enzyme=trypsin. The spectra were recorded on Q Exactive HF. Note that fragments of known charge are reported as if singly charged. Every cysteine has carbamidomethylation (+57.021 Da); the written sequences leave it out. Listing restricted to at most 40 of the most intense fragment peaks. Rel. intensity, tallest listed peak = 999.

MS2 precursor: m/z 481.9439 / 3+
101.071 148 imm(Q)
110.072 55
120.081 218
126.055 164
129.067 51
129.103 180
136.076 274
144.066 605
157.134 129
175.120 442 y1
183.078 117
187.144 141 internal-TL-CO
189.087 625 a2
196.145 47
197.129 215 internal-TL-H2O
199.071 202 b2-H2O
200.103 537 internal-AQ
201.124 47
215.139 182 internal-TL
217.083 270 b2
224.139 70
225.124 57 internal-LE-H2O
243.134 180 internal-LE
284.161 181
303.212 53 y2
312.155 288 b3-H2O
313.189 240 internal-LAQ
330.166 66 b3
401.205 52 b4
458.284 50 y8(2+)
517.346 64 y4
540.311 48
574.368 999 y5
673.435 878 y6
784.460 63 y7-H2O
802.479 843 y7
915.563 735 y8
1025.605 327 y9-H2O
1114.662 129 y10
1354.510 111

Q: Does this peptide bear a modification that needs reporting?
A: None.

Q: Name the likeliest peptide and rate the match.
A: DTLAQLEVGTLKR
Confidence: 0.99

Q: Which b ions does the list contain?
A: b2, b3 and b4.

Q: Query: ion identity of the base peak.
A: m/z 574.368 is y5: the last 5 residues (GTLKR), charge 1+.

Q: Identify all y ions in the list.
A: y1, y2, y4, y5, y6, y7, y8 and y10.

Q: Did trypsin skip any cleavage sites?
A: Total missed: 1 (after K12).